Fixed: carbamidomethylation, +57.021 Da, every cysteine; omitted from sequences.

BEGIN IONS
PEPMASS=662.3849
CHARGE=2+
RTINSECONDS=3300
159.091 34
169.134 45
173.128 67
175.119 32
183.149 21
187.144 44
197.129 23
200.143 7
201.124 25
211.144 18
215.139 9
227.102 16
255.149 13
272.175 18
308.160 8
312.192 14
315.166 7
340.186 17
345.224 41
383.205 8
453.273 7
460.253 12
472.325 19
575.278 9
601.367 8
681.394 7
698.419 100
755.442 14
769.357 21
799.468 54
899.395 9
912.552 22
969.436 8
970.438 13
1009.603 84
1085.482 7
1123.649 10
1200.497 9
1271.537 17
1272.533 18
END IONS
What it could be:
1. SLNPLTPEIIAR (99%)
PTMs: none | Precursor mass error: -0.4 ppm | Intensity explained: 66% | Bond coverage: 8 of 11 | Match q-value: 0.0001 | Protein: Eukaryotic translation initiation factor 2 subunit gamma (MMYC01_205048, A0A175W2L5) | Protein's organism: Madurella mycetomatis | Precursor neutral mass: 1322.755 Da
Annotation:
mz,ion
173.128,a2
175.119,y1
183.149,internal PL-28
187.144,internal LT-28
197.129,internal LT-18
201.124,b2
211.144,internal PL
215.139,internal LT
227.102,internal PE
312.192,internal PLT
315.166,b3
340.186,internal PEI
453.273,internal PEII
472.325,y4
601.367,y5
681.394,y6-17
698.419,y6
799.468,y7
912.552,y8
1009.603,y9
1123.649,y10

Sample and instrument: Sample species: Madurella mycetomatis. Protein cleavage by trypsin. Setup: Q Exactive, HCD.